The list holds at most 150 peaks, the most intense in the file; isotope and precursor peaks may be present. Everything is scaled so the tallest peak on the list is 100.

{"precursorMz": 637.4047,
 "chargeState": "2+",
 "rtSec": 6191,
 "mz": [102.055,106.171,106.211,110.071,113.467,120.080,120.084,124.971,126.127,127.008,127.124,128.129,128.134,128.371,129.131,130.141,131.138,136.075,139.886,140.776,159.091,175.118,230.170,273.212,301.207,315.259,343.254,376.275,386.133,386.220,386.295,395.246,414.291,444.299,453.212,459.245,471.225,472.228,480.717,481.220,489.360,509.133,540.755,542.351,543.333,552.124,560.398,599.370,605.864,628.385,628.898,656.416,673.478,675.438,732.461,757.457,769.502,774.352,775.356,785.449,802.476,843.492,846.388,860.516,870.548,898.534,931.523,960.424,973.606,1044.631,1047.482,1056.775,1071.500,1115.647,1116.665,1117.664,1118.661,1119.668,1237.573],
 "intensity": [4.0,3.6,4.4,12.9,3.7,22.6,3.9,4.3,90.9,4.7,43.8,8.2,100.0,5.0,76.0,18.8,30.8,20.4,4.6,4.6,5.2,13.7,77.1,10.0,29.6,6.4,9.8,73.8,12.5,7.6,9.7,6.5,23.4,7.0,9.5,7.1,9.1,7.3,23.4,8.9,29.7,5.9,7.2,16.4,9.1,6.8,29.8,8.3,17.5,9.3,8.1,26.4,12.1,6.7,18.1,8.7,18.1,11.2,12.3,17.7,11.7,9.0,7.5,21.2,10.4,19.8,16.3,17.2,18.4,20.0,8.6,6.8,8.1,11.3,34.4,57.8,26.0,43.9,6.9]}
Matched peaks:
126.13  reporter
127.12  reporter
128.13  reporter
128.13  reporter
129.13  reporter
130.14  reporter
131.14  reporter
159.09  imm(W)
230.17  tag ion
273.21  a1
301.21  b1
376.28  y1
386.30  a2
414.29  b2
489.36  y2
542.35  b3
599.37  b4
628.90  prec-NH3++
675.44  y3
732.46  y4
757.46  a5
785.45  b5
843.49  y5-NH3
860.52  y5
898.53  b6
973.61  y6
Peptide: (+229.16)-AIQGWLK(+229.16) [secure, 99%]
Mods: a TMT 6/10/11-plex tag on the N-terminus and a TMT 6/10/11-plex tag on K7 | Calculated monoisotopic mass: 1272.7960 Da | Precursor error: -0.9 ppm | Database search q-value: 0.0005

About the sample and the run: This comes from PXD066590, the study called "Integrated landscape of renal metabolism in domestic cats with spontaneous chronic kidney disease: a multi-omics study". The sample analysed here came from Felis catus. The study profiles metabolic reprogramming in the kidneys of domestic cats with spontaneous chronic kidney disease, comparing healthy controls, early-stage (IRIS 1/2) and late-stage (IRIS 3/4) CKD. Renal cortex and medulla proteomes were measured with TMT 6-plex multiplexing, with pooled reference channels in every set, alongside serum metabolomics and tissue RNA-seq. Conditions of this sample: material: kidney medulla. The protease here was trypsin. The mass spectrometer used for acquisition was Orbitrap Fusion Lumos.